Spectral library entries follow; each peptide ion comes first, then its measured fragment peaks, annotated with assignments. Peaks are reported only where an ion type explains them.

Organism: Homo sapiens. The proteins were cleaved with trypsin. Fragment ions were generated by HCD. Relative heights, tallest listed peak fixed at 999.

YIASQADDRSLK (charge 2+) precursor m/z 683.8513
101.071 39 imm Q
129.102 73 y1-H2O+
130.086 69 y1-NH3+
136.076 547 imm Y
147.113 120 y1+
157.133 12 int(IA-CO)
159.076 34 int(AS)
185.129 15 int(IA)
216.098 30 int(SQ)
249.159 999 a2+
260.196 32 y2+
269.125 20 int(ASQ-H2O)
277.154 428 b2+
287.135 34 int(ASQ)
347.230 14 y3+
348.191 114 b3+
358.171 14 int(ASQA)
417.213 14 b4-H2O+
435.224 22 b4+
457.739 13 y8-H2O++
458.234 33 y8-NH3++
466.743 22 y8++
501.254 15 y9-H2O++
503.329 122 y4+
510.259 124 y9++
536.771 33 y10-H2O++
537.270 39 y10-H2O++ isotope
545.777 318 y10++
554.255 13 b10++
563.283 12 b5+
593.313 14 y11-H2O++
602.319 81 y11++
616.314 11 b6-H2O+
618.356 153 y5+
674.839 47 p-H2O++
675.343 64 p-NH3++
715.368 10 y6-H2O+
716.351 11 y6-NH3+
733.383 99 y6+
749.343 11 b7+
786.409 24 y7-H2O+
804.419 226 y7+
914.470 27 y8-H2O+
915.455 54 y8-NH3+
932.479 111 y8+
1001.500 29 y9-H2O+
1002.491 32 y9-NH3+
1019.510 278 y9+
1072.538 68 y10-H2O+
1090.547 661 y10+
1192.586 31 a11+
1203.627 18 y11+
1220.583 47 b11+
Confidence in the match: firm, 99%

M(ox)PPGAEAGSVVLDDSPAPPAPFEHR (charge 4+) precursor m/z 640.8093
141.102 15 int(PA-CO)
169.097 31 int(PA)
171.150 29 int(VV-CO)
175.120 23 y1+
185.165 41 int(VL-CO)
199.145 36 int(VV)
213.160 27 int(VL)
229.118 26 y5+++
256.131 18 int(SPA)
312.180 33 y2+
328.187 34 int(VLD)
343.175 37 y5++
344.144 46 int(LDD)
443.212 50 int(VLDD)
475.747 999 y8++
516.926 39 y14+++
549.947 34 y15+++
559.791 387 y10++
599.259 138 b6+
603.309 259 y11++
603.813 266 y11++ isotope
660.821 178 y12++
670.286 50 b7+
685.348 173 y5+
709.328 36 y13-H2O++
718.335 772 y13++
718.835 848 y13++ isotope
727.307 117 b8+
766.365 42 y14-NH3++
774.878 882 y14++
775.379 959 y14++ isotope
796.330 433 b9-H2O+
814.342 260 b9+
815.908 42 y15-NH3++
824.412 555 y15++
853.429 177 y7+
873.940 29 y16++
895.394 196 b10-H2O+
913.411 561 b10+
950.481 370 y8+
994.460 38 b11-H2O+
1012.480 290 b11+
1021.515 37 y9+
1118.583 39 y10+
Confidence in the match: good, 95%